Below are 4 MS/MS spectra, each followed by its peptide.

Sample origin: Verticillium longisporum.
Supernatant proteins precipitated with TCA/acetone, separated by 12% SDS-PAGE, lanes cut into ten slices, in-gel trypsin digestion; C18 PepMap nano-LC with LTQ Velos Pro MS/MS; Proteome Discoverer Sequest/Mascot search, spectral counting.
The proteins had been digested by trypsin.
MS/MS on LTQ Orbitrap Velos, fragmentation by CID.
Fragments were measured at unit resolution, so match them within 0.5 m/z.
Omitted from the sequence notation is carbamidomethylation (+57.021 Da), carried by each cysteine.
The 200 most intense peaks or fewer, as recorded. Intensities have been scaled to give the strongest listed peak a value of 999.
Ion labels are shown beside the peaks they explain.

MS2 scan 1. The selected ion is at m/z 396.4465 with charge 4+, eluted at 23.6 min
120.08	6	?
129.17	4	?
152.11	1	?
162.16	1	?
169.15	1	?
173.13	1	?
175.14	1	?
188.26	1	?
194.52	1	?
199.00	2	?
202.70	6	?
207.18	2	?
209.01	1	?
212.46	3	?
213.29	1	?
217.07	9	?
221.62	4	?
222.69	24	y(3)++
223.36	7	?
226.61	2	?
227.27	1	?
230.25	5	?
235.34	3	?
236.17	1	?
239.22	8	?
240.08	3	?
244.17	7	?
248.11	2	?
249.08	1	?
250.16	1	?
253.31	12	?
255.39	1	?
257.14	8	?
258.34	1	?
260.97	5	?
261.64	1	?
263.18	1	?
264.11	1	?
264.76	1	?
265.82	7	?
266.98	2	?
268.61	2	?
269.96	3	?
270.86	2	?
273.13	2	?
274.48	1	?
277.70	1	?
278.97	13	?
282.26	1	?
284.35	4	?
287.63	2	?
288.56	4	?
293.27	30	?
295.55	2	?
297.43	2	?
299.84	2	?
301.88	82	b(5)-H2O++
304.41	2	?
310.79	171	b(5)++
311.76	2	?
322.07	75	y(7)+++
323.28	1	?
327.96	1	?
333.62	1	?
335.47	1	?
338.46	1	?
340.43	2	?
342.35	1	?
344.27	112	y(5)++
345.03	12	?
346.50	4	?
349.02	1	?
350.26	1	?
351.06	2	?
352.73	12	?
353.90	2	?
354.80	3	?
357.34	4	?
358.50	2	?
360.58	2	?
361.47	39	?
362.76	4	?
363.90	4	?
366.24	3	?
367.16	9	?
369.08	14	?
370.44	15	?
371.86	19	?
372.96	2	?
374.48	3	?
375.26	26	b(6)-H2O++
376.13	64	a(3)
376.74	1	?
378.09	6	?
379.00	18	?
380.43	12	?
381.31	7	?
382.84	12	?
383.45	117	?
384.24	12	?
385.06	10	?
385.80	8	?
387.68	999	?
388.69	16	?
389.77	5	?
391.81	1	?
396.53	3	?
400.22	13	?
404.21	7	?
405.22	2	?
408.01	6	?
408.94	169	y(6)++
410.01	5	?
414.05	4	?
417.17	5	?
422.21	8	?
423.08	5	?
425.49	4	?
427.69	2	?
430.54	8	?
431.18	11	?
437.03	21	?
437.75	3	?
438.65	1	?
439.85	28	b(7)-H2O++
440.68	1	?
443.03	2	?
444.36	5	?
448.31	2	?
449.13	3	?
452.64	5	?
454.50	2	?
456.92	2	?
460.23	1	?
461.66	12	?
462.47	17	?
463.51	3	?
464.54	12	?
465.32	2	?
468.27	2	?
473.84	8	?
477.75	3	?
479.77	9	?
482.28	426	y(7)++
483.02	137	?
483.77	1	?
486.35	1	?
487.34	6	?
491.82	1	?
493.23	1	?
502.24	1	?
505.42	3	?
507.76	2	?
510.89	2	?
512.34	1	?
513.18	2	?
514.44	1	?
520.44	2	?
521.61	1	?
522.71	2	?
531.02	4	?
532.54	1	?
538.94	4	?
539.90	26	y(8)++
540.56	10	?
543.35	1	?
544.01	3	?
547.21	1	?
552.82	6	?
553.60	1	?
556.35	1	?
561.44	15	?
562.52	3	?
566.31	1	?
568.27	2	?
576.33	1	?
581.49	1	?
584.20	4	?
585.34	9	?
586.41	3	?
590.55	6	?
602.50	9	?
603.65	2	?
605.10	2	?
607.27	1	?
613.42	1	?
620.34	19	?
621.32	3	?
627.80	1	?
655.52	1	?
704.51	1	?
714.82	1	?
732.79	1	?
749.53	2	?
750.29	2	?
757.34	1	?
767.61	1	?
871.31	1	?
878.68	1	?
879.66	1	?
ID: KQM(+15.99)TDFENELRR
Match confidence: fairly confident
Other possibilities: none found

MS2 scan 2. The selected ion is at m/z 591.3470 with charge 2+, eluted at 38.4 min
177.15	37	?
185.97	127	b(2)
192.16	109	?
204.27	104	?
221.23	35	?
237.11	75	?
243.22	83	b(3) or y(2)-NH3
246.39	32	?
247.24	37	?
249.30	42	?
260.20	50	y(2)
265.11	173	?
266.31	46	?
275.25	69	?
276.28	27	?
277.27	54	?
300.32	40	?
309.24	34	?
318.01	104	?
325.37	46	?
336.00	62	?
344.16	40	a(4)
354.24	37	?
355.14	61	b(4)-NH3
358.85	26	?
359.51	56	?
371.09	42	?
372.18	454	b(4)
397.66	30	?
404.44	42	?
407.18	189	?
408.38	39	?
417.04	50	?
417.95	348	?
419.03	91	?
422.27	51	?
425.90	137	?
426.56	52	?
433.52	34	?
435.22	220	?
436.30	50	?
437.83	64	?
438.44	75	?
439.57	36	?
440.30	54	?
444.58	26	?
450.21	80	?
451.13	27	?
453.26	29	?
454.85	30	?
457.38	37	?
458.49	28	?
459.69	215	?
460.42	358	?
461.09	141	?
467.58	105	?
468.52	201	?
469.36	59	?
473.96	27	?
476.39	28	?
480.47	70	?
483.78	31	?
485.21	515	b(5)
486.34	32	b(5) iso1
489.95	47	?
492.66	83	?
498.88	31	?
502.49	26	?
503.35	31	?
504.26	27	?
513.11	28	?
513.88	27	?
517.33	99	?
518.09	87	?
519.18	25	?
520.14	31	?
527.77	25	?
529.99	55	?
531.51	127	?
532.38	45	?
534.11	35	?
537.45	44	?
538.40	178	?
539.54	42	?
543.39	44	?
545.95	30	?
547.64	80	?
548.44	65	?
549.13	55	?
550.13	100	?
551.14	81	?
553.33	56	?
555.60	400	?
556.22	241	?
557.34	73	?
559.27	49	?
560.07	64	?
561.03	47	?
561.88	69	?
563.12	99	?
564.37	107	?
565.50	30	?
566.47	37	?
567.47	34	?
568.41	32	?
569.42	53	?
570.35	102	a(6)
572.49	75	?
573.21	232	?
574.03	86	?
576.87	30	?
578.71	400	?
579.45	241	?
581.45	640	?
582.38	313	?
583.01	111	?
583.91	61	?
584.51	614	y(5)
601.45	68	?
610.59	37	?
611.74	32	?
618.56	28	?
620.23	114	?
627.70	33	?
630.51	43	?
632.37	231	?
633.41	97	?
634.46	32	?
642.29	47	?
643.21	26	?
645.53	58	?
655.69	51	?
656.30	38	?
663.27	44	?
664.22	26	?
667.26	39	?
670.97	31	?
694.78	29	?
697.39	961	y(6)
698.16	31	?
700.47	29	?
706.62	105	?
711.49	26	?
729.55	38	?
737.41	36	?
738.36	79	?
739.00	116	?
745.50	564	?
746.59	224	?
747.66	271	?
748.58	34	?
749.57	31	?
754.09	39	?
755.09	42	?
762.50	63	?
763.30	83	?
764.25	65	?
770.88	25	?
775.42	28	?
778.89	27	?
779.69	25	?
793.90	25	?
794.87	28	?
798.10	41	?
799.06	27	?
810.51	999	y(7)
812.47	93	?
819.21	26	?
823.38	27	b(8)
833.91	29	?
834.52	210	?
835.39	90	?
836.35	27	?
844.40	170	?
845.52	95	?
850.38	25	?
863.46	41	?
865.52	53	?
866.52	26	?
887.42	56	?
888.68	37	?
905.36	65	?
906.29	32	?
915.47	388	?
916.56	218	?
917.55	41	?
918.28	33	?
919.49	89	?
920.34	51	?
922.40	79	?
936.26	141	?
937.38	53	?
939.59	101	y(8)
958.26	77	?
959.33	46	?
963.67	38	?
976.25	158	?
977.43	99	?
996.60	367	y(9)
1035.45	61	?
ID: NAGEIIPQVIK
Match confidence: confident
Other possibilities: none found

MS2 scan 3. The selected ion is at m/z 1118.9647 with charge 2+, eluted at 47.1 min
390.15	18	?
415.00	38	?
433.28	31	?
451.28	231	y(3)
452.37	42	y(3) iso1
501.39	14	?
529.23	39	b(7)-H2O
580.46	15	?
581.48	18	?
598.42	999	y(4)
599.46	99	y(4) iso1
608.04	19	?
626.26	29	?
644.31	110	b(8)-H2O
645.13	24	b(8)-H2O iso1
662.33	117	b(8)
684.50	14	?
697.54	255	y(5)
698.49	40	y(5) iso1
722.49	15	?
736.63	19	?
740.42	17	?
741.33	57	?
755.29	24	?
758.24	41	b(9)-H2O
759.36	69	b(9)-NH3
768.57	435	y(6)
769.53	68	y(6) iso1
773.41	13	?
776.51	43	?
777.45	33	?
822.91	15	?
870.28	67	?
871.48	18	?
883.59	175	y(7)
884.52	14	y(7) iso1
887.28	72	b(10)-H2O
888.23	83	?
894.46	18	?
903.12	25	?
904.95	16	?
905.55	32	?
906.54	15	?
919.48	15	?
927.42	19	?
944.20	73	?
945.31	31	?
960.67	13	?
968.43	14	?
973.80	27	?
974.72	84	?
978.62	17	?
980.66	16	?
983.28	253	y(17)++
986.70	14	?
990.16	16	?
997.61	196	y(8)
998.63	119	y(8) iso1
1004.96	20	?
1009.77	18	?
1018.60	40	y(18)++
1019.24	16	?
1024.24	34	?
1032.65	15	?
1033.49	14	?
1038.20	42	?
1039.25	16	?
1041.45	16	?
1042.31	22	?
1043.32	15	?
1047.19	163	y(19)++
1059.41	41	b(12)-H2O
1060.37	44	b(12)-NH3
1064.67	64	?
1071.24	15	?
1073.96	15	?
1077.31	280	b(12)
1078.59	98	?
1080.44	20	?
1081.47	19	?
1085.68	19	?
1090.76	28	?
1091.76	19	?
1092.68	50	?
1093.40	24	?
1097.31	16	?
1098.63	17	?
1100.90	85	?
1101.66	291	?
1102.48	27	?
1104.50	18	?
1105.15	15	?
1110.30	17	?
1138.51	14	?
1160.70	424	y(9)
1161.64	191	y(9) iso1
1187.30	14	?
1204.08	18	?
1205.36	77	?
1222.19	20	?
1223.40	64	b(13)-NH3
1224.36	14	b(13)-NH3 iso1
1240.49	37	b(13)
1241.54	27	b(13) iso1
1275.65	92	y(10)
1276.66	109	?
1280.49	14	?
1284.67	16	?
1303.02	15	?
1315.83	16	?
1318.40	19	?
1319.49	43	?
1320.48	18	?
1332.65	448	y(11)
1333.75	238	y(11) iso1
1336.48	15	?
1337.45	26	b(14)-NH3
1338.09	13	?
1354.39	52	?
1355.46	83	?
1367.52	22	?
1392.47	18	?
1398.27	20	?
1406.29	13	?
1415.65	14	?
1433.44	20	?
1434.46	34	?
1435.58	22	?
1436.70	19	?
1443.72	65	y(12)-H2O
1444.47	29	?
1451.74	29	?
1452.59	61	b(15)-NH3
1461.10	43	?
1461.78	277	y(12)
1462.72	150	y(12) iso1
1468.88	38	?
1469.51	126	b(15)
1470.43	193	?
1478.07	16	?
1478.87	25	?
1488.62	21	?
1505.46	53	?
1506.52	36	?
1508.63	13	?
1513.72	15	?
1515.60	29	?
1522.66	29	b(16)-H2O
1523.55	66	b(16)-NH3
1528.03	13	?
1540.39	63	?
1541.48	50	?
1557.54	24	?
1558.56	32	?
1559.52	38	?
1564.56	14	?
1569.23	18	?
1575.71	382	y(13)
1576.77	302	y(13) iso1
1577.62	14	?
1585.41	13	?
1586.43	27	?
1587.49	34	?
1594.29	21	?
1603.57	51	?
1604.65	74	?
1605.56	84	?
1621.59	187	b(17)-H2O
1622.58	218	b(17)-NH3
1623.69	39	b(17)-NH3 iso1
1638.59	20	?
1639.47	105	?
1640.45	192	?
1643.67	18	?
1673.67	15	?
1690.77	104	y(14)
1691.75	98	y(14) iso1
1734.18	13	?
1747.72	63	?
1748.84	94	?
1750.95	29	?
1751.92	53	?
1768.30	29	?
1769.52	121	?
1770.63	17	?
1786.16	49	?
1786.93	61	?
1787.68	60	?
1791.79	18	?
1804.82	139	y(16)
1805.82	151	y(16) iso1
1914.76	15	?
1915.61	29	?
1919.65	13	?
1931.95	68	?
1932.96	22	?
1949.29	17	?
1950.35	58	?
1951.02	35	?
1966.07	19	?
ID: GSGACGGDNEGDYNDAVFYLR
Match confidence: confident
Other possibilities: none found

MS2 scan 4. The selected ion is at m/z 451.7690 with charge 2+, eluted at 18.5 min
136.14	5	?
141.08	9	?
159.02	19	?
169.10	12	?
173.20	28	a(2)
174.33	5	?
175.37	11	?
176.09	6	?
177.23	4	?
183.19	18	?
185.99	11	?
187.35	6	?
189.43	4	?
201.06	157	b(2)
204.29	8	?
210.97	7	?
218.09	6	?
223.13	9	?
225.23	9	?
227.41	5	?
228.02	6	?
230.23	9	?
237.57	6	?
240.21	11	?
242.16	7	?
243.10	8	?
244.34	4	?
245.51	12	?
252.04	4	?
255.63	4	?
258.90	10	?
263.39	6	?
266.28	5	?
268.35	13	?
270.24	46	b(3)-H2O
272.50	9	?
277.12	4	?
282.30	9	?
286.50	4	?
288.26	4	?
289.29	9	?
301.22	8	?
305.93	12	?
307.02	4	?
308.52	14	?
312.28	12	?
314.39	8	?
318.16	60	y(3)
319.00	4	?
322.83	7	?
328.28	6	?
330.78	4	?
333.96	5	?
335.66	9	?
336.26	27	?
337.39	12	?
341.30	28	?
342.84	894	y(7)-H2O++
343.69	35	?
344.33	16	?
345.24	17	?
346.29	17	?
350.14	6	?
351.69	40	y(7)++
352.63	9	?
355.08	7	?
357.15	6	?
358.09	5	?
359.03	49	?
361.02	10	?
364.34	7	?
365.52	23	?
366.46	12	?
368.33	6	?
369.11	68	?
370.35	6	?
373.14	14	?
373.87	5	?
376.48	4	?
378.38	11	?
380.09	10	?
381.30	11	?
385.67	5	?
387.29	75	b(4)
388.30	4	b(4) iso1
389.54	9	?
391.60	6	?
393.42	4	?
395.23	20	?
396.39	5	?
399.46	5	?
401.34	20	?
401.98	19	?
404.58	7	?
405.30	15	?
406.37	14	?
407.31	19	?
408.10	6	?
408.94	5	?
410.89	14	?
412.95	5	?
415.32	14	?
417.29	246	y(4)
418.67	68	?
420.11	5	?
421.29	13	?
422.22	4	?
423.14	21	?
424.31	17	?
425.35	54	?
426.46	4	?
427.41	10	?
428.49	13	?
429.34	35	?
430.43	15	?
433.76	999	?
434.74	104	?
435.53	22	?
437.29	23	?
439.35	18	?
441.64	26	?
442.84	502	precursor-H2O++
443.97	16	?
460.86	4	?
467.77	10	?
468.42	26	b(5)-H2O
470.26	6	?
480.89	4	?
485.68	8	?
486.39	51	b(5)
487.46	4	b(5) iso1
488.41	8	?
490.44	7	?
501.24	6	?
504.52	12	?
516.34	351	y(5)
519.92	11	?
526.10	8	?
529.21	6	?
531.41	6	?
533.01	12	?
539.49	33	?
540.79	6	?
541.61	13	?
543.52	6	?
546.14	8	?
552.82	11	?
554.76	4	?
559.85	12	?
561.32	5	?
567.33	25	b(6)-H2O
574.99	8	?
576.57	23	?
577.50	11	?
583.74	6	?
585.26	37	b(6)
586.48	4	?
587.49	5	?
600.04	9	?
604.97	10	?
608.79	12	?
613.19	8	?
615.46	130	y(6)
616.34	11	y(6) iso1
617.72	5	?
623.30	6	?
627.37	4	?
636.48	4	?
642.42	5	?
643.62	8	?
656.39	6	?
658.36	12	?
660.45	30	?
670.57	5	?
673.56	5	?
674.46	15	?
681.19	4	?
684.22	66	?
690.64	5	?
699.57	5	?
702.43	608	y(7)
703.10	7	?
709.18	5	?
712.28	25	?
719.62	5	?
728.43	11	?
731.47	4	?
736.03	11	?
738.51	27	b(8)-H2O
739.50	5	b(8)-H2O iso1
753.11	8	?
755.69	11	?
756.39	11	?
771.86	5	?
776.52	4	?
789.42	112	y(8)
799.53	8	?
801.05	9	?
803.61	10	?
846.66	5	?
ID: ISSVVVNGK
Match confidence: confident
Other possibilities: none found